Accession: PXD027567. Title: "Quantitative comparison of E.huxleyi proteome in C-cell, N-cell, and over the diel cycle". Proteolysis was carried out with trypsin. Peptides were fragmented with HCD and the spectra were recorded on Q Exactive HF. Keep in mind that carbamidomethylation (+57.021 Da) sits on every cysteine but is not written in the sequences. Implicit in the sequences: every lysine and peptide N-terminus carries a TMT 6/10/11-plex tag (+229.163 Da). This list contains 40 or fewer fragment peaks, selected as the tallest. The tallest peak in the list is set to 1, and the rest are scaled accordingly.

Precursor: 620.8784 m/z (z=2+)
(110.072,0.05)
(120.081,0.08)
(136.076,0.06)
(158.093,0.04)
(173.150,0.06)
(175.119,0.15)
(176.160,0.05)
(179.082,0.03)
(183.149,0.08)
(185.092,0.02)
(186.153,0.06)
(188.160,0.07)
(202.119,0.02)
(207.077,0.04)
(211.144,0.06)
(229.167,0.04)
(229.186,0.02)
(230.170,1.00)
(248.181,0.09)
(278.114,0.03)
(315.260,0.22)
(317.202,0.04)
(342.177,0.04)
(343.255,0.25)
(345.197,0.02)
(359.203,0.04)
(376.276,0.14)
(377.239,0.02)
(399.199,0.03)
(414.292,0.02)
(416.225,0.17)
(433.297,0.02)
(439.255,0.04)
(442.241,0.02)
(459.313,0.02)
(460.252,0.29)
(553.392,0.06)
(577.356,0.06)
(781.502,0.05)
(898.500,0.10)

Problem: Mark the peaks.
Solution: 175.119 y1 +R | 359.203 y3 +PS | 460.252 y4 +T | 898.500 y8 | 343.255 b1 +L | 553.392 b3 +PL | 781.502 b5 +ID | 158.093 y1-NH3 | 342.177 y3-NH3 | 442.241 y4-H2O | 315.260 a1 | 439.255 int(PLID) | 230.170 cleaved tag

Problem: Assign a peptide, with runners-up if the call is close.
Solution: LPLIDTPSR
Probability correct: 99%
Other possibilities: nothing close

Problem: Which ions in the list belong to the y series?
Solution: y1, y3, y4 and y8.

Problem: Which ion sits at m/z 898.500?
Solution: The peak at m/z 898.500 belongs to y8, i.e. the last 8 residues (PLIDTPSR), charge 1+.

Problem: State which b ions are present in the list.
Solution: b1, b3 and b5.